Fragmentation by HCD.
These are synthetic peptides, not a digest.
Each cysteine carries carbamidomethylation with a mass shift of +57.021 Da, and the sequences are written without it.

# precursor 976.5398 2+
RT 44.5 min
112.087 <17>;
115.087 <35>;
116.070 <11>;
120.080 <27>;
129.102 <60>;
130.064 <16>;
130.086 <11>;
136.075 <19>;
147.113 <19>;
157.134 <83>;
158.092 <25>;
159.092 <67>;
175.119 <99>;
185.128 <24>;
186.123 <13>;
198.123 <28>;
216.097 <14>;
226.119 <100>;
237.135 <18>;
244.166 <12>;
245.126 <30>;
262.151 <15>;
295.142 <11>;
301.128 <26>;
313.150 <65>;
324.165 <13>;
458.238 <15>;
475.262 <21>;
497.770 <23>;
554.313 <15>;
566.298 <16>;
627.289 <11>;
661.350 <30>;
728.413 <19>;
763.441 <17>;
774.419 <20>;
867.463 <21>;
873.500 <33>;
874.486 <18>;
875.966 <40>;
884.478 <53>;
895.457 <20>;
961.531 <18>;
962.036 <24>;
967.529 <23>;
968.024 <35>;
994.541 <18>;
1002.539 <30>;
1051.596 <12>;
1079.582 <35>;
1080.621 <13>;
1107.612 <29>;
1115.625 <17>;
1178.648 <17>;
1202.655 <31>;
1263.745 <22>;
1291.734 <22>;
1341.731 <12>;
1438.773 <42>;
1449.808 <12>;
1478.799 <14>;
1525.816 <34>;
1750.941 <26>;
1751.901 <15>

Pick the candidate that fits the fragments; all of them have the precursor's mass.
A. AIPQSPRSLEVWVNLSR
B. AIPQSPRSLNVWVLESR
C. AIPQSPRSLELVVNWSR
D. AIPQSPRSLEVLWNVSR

Candidate D. Tally of matched b and y ions: 12 for A, 8 for B, 12 for C and 15 for D.

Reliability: secure, 99%
Ion assignments: immonium R-NH3 112.087 | a2 157.134 | y1-NH3 158.092 | immonium W 159.092 | y1 175.119 | b2 185.128 | int(PQ-CO) 198.123 | int(QS) 216.097 | int(PQ) 226.119 | y2-NH3 245.126 | y2 262.151 | int(PQS-H2O) 295.142 | int(WN) 301.128 | int(PQS) 313.150 | y4-NH3 458.238 | y4 475.262 | y5 661.350 | y12++ 728.413 | y6 774.419 | y7 873.500 | y15-NH3++ 875.966 | y15++ 884.478 | precursor-H2O++ 967.529 | precursor-NH3++ 968.024 | y8 1002.539 | a10 1051.596 | b10 1079.582 | y9 1115.625 | b11 1178.648 | y10 1202.655 | a12 1263.745 | b12 1291.734 | y11-NH3 1341.731 | y12-NH3 1438.773 | y13-NH3 1525.816 | y15-NH3 1750.941